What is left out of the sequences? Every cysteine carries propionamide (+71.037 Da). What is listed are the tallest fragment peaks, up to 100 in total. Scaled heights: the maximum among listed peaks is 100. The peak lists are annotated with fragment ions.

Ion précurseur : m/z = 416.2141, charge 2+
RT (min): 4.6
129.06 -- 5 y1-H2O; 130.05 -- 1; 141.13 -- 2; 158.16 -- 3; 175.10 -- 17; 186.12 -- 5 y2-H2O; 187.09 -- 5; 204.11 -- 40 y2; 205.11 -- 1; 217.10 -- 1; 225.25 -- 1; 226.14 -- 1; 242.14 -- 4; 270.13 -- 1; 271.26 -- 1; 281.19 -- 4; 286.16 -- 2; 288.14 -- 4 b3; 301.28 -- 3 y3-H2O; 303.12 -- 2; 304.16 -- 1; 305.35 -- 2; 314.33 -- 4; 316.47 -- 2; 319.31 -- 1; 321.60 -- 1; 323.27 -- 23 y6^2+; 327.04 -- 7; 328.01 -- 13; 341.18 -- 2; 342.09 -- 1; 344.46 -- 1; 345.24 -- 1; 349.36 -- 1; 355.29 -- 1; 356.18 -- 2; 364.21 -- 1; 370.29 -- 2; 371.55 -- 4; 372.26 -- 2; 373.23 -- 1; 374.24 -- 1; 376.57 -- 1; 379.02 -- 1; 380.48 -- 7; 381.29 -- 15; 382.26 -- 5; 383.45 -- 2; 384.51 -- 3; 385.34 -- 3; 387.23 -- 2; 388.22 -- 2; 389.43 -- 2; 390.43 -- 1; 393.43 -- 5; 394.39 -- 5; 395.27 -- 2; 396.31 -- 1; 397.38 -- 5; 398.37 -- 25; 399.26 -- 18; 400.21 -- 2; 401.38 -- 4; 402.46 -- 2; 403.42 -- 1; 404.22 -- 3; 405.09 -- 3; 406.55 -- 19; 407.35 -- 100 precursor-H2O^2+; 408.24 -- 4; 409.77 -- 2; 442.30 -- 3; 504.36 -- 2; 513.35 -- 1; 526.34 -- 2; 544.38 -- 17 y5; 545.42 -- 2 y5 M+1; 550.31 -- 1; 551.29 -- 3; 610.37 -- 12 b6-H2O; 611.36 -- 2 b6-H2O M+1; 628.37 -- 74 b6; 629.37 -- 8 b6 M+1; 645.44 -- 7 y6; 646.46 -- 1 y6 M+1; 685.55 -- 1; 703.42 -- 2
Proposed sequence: ADTPKDGK 99%
PTMs: none | Molecular formula: C34H58N10O14 | Calculated monoisotopic mass: 830.4134 Da | Precursor error: +0.3 ppm | Bonds covered: 3 of 7 | Protein: ABC-type transport system, oligopeptide-family extracellular solute-binding protein (oppA, Q18A51) | Residues: 31-38 | Taxon: Clostridioides difficile | Neutral mass: 830.414 Da

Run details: Material from Clostridioides difficile 630 was analysed. Experimental condition: strain: 630Δerm; material: cells; extract: cytosolic protein fraction; medium: brain heart infusion (BHI) complex medium; time: late exponential phase; internal standard: 15N-labelled cells grown on 15N-CDCM. Digestion: trypsin. Fragmentation was carried out by CID, with LTQ Orbitrap Velos as the instrument. Low-resolution MS/MS; allow 0.5 m/z on fragment masses.